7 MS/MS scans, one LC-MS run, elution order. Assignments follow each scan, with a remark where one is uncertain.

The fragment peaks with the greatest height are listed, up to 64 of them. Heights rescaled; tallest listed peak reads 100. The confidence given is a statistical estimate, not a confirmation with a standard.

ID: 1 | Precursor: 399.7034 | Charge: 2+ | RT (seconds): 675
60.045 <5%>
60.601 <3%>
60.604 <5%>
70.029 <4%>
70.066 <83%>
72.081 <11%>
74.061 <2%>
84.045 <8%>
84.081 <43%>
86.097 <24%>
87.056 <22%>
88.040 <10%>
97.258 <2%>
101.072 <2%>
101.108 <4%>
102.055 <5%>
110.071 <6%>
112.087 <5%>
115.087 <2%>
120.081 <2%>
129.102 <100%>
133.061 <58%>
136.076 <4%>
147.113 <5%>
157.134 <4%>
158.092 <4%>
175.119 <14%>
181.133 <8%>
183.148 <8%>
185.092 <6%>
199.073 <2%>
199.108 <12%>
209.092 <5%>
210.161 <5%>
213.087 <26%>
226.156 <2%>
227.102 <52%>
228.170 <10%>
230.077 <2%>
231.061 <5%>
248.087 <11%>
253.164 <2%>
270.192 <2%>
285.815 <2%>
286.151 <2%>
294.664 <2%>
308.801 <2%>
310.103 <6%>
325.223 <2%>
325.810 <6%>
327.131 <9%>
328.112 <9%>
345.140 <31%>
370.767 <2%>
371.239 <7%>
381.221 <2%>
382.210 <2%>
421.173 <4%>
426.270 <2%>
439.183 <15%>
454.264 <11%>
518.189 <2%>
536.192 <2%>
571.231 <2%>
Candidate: KVPEPDN - probable, 95%
Ions assigned: 133.061 = y1; 248.087 = y2; 345.140 = y3; 571.231 = y5; 228.170 = b2; 325.223 = b3; 454.264 = b4; 230.077 = y2-H2O; 231.061 = y2-NH3; 327.131 = y3-H2O; 328.112 = y3-NH3; 210.161 = b2-H2O; 101.108 = a1; 426.270 = a4; 439.183 = internal-PEPD; 70.066 = P immonium; 72.081 = V immonium; 84.045 = E-H2O immonium; 84.081 = K-NH3 immonium; 87.056 = N immonium; 88.040 = D immonium; 102.055 = E immonium

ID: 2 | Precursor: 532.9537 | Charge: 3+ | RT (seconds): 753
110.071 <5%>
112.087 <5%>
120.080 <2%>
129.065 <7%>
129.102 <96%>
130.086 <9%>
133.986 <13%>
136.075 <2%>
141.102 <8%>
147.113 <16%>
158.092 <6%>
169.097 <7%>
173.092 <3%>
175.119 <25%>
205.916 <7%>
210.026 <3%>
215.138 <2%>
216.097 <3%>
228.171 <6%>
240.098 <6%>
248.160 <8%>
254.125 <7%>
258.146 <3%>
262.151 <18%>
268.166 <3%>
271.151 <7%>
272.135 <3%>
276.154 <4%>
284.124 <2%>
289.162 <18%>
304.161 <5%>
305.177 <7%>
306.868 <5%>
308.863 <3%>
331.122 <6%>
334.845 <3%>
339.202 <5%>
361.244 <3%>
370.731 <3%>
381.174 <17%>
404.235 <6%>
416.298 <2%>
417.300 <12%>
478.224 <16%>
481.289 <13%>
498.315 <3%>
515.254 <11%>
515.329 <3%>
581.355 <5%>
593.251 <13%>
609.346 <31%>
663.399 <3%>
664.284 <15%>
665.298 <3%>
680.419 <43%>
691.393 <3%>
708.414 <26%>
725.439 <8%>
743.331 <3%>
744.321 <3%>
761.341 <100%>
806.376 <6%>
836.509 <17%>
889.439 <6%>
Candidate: NRPIQVKPADSESR - secure, 99%
Ions assigned: 175.119 = y1; 262.151 = y2; 478.224 = y4; 593.251 = y5; 664.284 = y6; 761.341 = y7; 381.174 = y7^2; 889.439 = y8; 271.151 = b2; 481.289 = b4; 609.346 = b5; 305.177 = b5^2; 708.414 = b6; 836.509 = b7; 158.092 = y1-NH3; 743.331 = y7-H2O; 744.321 = y7-NH3; 254.125 = b2-NH3; 691.393 = b6-NH3; 581.355 = a5; 680.419 = a6; 141.102 = internal-PA-CO; 169.097 = internal-PA; 228.171 = internal-VK; 284.124 = internal-PAD; 339.202 = internal-PIQ; 112.087 = R-NH3 immonium

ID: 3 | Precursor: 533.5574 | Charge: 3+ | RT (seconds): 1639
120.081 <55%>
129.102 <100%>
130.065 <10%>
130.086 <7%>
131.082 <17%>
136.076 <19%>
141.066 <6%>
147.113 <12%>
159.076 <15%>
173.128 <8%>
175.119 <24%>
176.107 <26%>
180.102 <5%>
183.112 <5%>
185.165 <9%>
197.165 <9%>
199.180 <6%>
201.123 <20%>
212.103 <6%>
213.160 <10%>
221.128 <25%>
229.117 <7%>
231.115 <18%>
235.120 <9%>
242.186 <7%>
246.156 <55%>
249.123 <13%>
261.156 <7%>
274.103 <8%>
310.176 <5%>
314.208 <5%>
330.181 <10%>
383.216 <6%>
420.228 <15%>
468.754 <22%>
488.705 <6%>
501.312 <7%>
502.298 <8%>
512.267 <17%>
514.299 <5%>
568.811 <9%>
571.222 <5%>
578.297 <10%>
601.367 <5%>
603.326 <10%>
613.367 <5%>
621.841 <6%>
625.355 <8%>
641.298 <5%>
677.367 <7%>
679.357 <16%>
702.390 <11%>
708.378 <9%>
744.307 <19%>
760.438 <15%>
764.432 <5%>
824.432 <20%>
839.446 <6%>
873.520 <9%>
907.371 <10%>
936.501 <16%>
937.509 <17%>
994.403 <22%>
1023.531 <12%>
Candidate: ASADLM(+15.99)SYCEEHAR - secure, 99%
Ions assigned: 175.119 = y1; 246.156 = y2; 383.216 = y3; 641.298 = y5; 744.307 = y6; 907.371 = y7; 994.403 = y8; 571.222 = y9^2; 159.076 = b2; 488.705 = y8-H2O^2; 141.066 = b2-H2O; 212.103 = b3-H2O; 131.082 = a2; 274.103 = internal-SAD; 136.076 = Y immonium

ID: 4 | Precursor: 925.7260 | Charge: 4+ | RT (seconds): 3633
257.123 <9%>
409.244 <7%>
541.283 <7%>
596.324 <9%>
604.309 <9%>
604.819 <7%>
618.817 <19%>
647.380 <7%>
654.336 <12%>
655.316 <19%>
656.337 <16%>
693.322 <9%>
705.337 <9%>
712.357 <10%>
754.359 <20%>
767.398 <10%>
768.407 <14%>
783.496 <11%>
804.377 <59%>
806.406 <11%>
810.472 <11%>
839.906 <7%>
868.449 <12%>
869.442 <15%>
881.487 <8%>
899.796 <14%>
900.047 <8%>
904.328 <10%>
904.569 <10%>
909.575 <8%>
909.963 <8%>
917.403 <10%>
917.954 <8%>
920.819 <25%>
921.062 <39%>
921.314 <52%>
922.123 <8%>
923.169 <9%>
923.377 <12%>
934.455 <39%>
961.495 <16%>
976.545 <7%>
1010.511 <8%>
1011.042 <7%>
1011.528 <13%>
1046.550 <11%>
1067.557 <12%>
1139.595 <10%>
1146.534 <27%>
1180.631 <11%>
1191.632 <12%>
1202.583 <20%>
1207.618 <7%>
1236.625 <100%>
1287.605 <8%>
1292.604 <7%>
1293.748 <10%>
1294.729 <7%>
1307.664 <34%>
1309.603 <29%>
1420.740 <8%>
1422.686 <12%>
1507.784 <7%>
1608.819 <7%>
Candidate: ILLLQNDPC(+57.02)LLPEVC(+57.02)LLYNKGEALYGYC(+57.02)NLK as its M+3 isotope - uncertain, 55%
Ions assigned: 754.359 = y6; 917.403 = y7; 1287.605 = y11; 1202.583 = y20^2; 810.472 = b7; 1067.557 = b9; 1180.631 = b10; 1293.748 = b11

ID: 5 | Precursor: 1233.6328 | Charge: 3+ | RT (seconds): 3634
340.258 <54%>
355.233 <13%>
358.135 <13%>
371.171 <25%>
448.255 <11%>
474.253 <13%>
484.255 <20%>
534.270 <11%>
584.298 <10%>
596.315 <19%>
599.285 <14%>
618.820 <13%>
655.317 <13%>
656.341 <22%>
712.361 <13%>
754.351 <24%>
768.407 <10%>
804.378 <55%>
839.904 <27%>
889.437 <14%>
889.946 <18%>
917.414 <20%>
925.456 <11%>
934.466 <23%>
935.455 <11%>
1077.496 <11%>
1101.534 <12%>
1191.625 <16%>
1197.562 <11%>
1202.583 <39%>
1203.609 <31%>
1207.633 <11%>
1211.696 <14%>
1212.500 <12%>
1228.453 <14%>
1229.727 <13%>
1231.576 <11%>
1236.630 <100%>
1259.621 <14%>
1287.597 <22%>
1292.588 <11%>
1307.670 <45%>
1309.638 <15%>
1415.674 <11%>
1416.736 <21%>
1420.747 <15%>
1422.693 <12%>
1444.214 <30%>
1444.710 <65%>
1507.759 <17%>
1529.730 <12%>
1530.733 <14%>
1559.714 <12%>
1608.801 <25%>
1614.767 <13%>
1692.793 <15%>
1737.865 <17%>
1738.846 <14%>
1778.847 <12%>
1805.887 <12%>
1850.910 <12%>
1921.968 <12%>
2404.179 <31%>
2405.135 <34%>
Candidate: ILLLQNDPC(+57.02)LLPEVC(+57.02)LLYNKGEALYGYC(+57.02)NLK as its M+2 isotope - favoured, 75%; or ILLLQN(+0.98)DPC(+57.02)LLPEVC(+57.02)LLYNKGEALYGYC(+57.02)NLK as its M+1 isotope - outside chance, 10%
The extra dalton could be deamidation or an isotope peak.
Ions assigned, taking the likeliest candidate: 534.270 = y4; 754.351 = y6; 917.414 = y7; 1101.534 = y9; 1287.597 = y11; 1529.730 = y13; 1692.793 = y14; 1805.887 = y15; 2404.179 = y20; 1202.583 = y20^2; 1444.214 = y24^2; 340.258 = b3; 355.233 = internal-LLQ; 358.135 = internal-QND; 371.171 = internal-PC(+57.02)L; 484.255 = internal-PC(+57.02)LL; 599.285 = internal-PEVC(+57.02)L; 712.361 = internal-PEVC(+57.02)LL; 1444.710 = y24^2 isotope; 1530.733 = y13 isotope

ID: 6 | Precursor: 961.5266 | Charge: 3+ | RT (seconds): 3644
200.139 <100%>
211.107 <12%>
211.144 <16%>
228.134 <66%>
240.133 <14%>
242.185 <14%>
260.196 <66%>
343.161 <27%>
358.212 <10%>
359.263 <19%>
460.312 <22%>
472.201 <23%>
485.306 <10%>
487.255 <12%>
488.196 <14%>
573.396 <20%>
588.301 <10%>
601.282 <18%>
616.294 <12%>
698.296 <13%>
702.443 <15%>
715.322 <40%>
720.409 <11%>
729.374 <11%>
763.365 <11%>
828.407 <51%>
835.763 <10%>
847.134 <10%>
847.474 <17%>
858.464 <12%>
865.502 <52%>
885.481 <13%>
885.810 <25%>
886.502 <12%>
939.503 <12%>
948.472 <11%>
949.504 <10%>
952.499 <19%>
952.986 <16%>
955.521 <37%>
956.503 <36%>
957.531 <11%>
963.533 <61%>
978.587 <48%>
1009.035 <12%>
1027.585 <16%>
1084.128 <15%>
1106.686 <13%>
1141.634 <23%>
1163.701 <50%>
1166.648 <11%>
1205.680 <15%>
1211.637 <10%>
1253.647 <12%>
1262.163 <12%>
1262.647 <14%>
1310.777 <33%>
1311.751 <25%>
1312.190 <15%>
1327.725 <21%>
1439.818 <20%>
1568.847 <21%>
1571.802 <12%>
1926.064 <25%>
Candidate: NLDEKDLKPLFEEFGKIYELTVLK as its M+1 isotope - secure, 99%
Ions assigned: 260.196 = y2; 359.263 = y3; 460.312 = y4; 573.396 = y5; 702.443 = y6; 865.502 = y7; 978.587 = y8; 1106.686 = y9; 1163.701 = y10; 1310.777 = y11; 1439.818 = y12; 720.409 = y12^2; 1568.847 = y13; 858.464 = y14^2; 1926.064 = y16; 963.533 = y16^2; 1027.585 = y17^2; 1084.128 = y18^2; 1141.634 = y19^2; 1205.680 = y20^2; 847.134 = y21^3; 1327.725 = y22^2; 885.481 = y22^3; 228.134 = b2; 343.161 = b3; 472.201 = b4; 715.322 = b6; 828.407 = b7; 956.503 = b8; 1166.648 = b10; 1571.802 = b13; 952.499 = b16^2; 1009.035 = b17^2; 1211.637 = b20^2; 1262.163 = b21^2; 242.185 = y2-H2O; 211.107 = b2-NH3; 698.296 = b6-NH3; 1253.647 = b21-NH3^2; 200.139 = a2; 955.521 = parent-NH3^3; 211.144 = internal-PL; 358.212 = internal-PLF; 485.306 = internal-KDLK; 487.255 = internal-PLFE; 488.196 = internal-DEKD; 616.294 = internal-PLFEE; 763.365 = internal-PLFEEF; 847.474 = y21^3 isotope; 885.810 = y22^3 isotope

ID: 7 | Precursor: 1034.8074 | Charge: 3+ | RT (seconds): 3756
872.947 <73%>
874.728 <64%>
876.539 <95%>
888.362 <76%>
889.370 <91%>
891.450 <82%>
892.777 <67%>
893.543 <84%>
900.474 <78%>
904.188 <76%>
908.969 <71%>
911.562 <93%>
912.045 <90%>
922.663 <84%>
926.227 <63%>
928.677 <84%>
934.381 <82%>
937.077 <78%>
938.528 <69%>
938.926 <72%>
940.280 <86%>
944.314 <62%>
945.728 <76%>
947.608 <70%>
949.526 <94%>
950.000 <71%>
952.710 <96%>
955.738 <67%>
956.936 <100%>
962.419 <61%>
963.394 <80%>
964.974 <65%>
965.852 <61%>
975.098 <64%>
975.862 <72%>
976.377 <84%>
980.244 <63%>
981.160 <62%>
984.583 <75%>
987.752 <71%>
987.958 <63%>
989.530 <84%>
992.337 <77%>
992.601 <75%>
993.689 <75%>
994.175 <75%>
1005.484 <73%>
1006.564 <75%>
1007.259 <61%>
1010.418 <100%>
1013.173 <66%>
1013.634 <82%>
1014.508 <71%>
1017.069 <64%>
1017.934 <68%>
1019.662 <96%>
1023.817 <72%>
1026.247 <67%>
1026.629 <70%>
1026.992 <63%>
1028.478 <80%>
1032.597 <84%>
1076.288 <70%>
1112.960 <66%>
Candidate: QDGGQN(+0.98)ESFKRYEEELEINDFPQTAR as its M+1 isotope - outside chance, 25%; or QDGGQNESFKRYEEELEIN(+0.98)DFPQTAR as its M+1 isotope - outside chance, 10%; or Q(+0.98)DGGQNESFKRYEEELEINDFPQTAR as its M+1 isotope - outside chance, 10%; or QDGGQNESFKRYEEELEINDFPQ(+0.98)TAR as its M+1 isotope - outside chance, 5%
Ions assigned, taking the likeliest candidate: 1005.484 = y16^2; 1028.478 = parent-H2O^3

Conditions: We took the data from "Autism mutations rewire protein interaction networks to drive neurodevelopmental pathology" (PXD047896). Organism(s): Homo sapiens. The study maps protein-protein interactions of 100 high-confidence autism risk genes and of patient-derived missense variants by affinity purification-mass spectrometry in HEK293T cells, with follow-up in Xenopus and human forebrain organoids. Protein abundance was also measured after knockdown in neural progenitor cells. Sample details: method: Orbitrap Fusion Lumos, label-free. Protease for the digest: trypsin. Method used for fragmentation: HCD.